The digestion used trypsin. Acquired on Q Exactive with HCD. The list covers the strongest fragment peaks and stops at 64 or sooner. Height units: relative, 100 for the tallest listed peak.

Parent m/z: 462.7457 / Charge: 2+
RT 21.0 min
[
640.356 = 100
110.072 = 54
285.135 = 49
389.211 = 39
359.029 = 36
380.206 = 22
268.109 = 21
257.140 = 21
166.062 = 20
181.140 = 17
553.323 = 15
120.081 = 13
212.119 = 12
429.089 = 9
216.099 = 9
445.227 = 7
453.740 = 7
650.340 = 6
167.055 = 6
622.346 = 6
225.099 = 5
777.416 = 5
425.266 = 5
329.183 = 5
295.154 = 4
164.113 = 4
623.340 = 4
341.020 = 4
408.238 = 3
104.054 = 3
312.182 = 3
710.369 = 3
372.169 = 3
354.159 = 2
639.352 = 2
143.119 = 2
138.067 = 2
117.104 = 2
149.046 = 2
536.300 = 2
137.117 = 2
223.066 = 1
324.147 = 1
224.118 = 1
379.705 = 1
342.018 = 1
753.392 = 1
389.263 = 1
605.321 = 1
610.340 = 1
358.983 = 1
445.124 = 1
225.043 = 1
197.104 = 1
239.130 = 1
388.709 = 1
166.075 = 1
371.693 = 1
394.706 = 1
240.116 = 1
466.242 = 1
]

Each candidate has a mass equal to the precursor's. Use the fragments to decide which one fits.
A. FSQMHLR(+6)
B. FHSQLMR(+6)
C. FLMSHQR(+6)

Candidate B. The counts of b and y ions that match are 3 for A, 9 for B and 3 for C.

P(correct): 0.99
Annotation: 104.054 [immonium M]; 110.072 [immonium H]; 120.081 [immonium F]; 164.113 [y1-NH3]; 181.140 [y1]; 197.104 [int HS-CO]; 216.099 [int SQ]; 225.099 [int HS]; 257.140 [a2]; 285.135 [b2]; 295.154 [y2-NH3]; 312.182 [y2]; 329.183 [int SQL]; 354.159 [b3-H2O]; 372.169 [b3]; 380.206 [y6-H2O++]; 389.211 [y6++]; 408.238 [y3-NH3]; 425.266 [y3]; 453.740 [parent-H2O++]; 466.242 [int HSQL]; 536.300 [y4-NH3]; 553.323 [y4]; 622.346 [y5-H2O]; 640.356 [y5]; 777.416 [y6]